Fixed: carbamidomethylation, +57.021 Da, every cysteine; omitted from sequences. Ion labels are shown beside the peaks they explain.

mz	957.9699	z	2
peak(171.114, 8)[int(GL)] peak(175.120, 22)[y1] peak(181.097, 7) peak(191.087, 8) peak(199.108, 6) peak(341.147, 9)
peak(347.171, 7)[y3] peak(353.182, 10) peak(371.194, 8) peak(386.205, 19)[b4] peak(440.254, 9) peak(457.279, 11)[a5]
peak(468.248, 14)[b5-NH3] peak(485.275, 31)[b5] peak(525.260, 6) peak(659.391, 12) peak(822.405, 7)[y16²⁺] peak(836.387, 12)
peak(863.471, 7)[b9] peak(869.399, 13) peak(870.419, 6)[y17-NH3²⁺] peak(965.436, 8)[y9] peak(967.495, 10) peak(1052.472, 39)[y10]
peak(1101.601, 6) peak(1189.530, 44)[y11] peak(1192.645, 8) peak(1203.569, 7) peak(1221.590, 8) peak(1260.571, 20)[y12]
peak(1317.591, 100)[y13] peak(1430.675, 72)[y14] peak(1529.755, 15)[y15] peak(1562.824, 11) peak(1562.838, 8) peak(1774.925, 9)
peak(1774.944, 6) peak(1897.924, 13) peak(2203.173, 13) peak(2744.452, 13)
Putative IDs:
  TGLNVIGAHSESSAMIGDR [0.99]
Modified residues: none; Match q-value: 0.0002; Protein: Ribonucleotide monophosphatase NagD (nagD, A0ABY3ZAY2); Position in protein: 192-210; Protein's organism: Streptomyces rimosus; Stretches of unproven order: T1-L3, E11-I16, G17-D18

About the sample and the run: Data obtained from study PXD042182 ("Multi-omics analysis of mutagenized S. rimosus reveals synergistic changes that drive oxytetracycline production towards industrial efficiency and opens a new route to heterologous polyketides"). The sample under study is from Streptomyces rimosus subsp. rimosus. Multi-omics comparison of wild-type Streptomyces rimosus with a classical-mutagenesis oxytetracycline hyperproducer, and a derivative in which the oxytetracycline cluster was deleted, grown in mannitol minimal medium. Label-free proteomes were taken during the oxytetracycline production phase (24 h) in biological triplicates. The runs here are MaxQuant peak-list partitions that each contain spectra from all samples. Recorded for this sample: material: cells. Proteolytic enzyme: trypsin. The mass spectrometer used for acquisition was Q Exactive HF. Multiply charged fragments may be listed at their singly charged m/z, since the data were charge-deconvoluted.